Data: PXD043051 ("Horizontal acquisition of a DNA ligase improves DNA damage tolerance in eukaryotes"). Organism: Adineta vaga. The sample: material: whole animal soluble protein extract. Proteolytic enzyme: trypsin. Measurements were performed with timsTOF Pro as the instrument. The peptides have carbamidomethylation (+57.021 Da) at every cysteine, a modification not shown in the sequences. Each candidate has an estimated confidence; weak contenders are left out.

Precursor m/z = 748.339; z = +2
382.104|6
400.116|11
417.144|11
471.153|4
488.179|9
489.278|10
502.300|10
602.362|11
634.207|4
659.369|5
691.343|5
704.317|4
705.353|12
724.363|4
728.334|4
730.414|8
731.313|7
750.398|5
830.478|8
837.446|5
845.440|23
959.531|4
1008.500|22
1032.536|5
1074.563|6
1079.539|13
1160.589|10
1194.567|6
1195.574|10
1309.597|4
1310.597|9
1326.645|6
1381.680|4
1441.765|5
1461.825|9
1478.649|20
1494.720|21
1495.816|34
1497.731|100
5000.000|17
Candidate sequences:
  WDDAYDDLNQLK [99%]
Modifications: none
Explained intensity: 25%
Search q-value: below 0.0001
Neutral mass: 1494.663 Da
Order taken from the database: D7-L8, N9-K12
Fragment matches:
382.104|6 ?
400.116|11 ?
417.144|11 b3
471.153|4 ?
488.179|9 b4
489.278|10 ?
502.300|10 y4
602.362|11 ?
634.207|4 ?
659.369|5 ?
691.343|5 ?
704.317|4 ?
705.353|12 ?
724.363|4 ?
728.334|4 ?
730.414|8 y6
731.313|7 ?
750.398|5 ?
830.478|8 ?
837.446|5 ?
845.440|23 y7
959.531|4 ?
1008.500|22 y8
1032.536|5 ?
1074.563|6 ?
1079.539|13 y9
1160.589|10 ?
1194.567|6 y10
1195.574|10 y10 iso1
1309.597|4 y11
1310.597|9 ?
1326.645|6 ?
1381.680|4 ?
1441.765|5 ?
1461.825|9 ?
1478.649|20 ?
1494.720|21 ?
1495.816|34 ?
1497.731|100 ?
5000.000|17 ?